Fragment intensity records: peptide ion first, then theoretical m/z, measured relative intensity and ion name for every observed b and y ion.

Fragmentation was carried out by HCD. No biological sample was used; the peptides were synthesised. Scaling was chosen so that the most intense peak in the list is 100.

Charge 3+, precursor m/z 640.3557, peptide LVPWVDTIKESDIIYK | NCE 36
147.113|47.0 y1
213.160|31.0 b2
310.176|100.0 y2
423.260|18.0 y3
536.344|22.0 y4
605.340|11.0 y10²⁺
651.371|7.0 y5
662.853|12.0 y11²⁺
712.388|34.0 y12²⁺
738.403|20.0 y6
805.427|28.0 y13²⁺
853.954|15.0 y14²⁺
867.446|43.0 y7
995.541|36.0 y8
1108.625|4.0 y9
1209.672|10.0 y10
1324.699|16.0 y11
1423.768|8.0 y12

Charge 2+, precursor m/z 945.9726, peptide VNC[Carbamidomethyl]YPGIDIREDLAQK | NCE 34
147.113|13.0 y1
214.119|39.0 b2
275.171|8.0 y2
346.208|7.0 y3
374.149|67.0 b3
459.293|9.0 y4
574.320|3.0 y5
677.870|27.0 y12²⁺
759.402|5.0 y13²⁺
839.417|3.0 y14²⁺
859.463|6.0 y7
896.438|18.0 y15²⁺
972.547|54.0 y8
1087.574|13.0 y9
1200.658|3.0 y10
1257.680|12.0 y11
1354.733|100.0 y12
1432.653|9.0 b12
1517.796|10.0 y13
1616.774|4.0 b14
1677.827|3.0 y14

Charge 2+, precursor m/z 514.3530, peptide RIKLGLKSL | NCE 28
132.102|5.0 y1
219.134|9.0 y2
341.242|1.0 b6²⁺
347.229|7.0 y3
398.287|2.0 b3
405.290|100.0 b7²⁺
448.806|34.0 b8²⁺
511.371|3.0 b4
517.334|2.0 y5
568.393|3.0 b5
630.419|2.0 y6
681.477|26.0 b6
809.572|12.0 b7
871.598|2.0 y8

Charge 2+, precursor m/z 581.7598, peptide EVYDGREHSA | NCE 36
177.087|15.0 y2
229.118|18.0 b2
314.146|6.0 y3
328.659|7.0 y6²⁺
386.173|2.0 y7²⁺
443.188|3.0 y4
467.704|10.0 y8²⁺
517.239|5.0 y9²⁺
537.236|4.0 b9²⁺
656.311|59.0 y6
720.331|4.0 b6
771.338|54.0 y7
849.374|7.0 b7
934.401|100.0 y8
986.433|2.0 b8
1033.470|3.0 y9

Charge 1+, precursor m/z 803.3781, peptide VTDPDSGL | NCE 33
132.102|4.0 y1
201.123|5.0 b2
276.155|11.0 y3
316.150|10.0 b3
391.182|7.0 y4
488.235|100.0 y5
528.230|5.0 b5
603.262|17.0 y6
615.262|9.0 b6
672.284|6.0 b7